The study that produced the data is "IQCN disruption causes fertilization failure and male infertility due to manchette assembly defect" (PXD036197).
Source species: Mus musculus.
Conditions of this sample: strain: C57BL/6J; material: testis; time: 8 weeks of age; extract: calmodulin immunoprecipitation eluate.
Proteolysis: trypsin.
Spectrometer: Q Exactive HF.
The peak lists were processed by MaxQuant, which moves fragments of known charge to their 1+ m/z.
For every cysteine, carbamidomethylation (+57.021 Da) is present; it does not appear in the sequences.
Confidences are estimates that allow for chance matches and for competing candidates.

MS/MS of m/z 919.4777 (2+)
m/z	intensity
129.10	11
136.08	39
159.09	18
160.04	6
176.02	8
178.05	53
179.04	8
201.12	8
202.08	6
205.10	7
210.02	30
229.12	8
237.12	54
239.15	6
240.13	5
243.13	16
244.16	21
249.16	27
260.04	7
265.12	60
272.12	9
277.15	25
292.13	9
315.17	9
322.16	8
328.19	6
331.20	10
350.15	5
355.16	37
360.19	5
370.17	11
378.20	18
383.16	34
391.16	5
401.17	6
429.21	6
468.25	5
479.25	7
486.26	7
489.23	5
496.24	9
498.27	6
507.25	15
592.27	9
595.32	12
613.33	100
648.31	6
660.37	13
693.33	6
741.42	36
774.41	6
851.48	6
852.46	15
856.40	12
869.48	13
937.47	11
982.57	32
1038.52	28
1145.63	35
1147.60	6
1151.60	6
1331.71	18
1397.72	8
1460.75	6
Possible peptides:
* NKKSLVGPASYELEM(ox)R (low)
Fragment matches: y2 = 322.16, y5 = 693.33, y6 = 856.40, b10 = 982.57, b11 = 1145.63, Imm-Y = 136.08